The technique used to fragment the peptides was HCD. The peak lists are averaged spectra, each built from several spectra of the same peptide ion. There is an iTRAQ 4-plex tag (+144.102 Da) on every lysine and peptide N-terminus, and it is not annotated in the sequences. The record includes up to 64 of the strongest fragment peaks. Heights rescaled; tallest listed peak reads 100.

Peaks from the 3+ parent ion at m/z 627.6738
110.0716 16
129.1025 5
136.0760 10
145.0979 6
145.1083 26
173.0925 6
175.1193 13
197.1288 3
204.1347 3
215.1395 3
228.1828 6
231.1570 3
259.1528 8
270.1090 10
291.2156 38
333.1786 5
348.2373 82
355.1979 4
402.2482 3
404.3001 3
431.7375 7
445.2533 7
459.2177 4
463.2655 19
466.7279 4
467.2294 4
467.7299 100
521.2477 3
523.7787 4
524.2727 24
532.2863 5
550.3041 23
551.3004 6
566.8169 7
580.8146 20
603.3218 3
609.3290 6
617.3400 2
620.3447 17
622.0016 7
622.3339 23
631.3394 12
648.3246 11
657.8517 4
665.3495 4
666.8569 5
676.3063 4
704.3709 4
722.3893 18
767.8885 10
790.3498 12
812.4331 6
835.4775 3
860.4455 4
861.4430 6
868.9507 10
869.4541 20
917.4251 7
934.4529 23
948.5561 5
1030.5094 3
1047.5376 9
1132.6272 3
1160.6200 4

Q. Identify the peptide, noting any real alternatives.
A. {"NSYRPGDIITASNGK": 0.99}

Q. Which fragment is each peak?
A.
m/z 291.2156: y1+
m/z 348.2373: y2+
m/z 620.3447: y5+
m/z 259.1528: b1+
m/z 665.3495: b4+
m/z 333.1786: b4++
m/z 934.4529: b7+
m/z 467.7299: b7++
m/z 1047.5376: b8+
m/z 524.2727: b8++
m/z 1160.6200: b9+
m/z 580.8146: b9++
m/z 631.3394: b10++
m/z 666.8569: b11++
m/z 445.2533: y3-NH3+
m/z 532.2863: y4-NH3+
m/z 603.3218: y5-NH3+
m/z 704.3709: y6-NH3+
m/z 551.3004: y10-H2O++
m/z 648.3246: b4-NH3+
m/z 917.4251: b7-NH3+
m/z 459.2177: b7-NH3++
m/z 1030.5094: b8-NH3+
m/z 622.3339: b10-H2O++
m/z 657.8517: b11-H2O++
m/z 231.1570: a1+
m/z 1132.6272: a9+
m/z 622.0016: prec-NH3+++
m/z 145.0979: internal-TA-CO
m/z 173.0925: internal-TA
m/z 197.1288: internal-IT-H2O
m/z 215.1395: internal-IT
m/z 270.1090: internal-PGD
m/z 136.0760: immonium Y
m/z 145.1083: whole tag

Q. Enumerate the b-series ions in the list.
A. b1, b4, b7, b8, b9, b10 and b11.